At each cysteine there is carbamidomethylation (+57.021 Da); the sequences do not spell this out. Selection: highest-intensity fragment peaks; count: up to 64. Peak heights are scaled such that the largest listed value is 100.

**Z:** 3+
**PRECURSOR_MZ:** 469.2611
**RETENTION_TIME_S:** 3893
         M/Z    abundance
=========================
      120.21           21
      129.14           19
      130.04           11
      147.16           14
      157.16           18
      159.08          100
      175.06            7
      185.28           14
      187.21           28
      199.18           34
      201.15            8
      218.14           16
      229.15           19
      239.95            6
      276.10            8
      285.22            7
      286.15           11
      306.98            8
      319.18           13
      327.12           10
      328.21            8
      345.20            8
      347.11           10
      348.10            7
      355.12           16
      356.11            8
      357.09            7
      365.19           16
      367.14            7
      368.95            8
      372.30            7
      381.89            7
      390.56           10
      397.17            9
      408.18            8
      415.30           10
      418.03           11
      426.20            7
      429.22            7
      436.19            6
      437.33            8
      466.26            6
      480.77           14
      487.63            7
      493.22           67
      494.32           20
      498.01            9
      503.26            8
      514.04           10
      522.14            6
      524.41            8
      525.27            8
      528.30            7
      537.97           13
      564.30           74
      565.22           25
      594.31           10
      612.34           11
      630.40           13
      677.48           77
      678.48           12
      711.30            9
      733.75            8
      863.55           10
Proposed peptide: SVVEQSVLAGAFAK (very high)
Calculated mass: 1404.7613 Da
Bond coverage: 11 of 13
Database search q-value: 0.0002
Marked peaks:
y1: 147.16
y2: 218.14
y3: 365.19
y4: 436.19
y5: 493.22
y6: 564.30
y7: 677.48
y9: 863.55
b2: 187.21
b3: 286.15
b4: 415.30
y1-H2O: 129.14
y2-NH3: 201.15
b4-H2O: 397.17
b5-H2O: 525.27
a2: 159.08
b13 2+ or b6: 630.40
immonium F: 120.21
y5 isotope: 494.32
y6 isotope: 565.22
y7 isotope: 678.48

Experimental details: The sample is from Methylorubrum extorquens PA1. Experimental condition: strain: PA1; material: bacterial cells. Digestion of the proteins employed trypsin. Which instrument and fragmentation? Orbitrap Fusion and HCD. The fragment scans are low resolution (about ±0.5 m/z).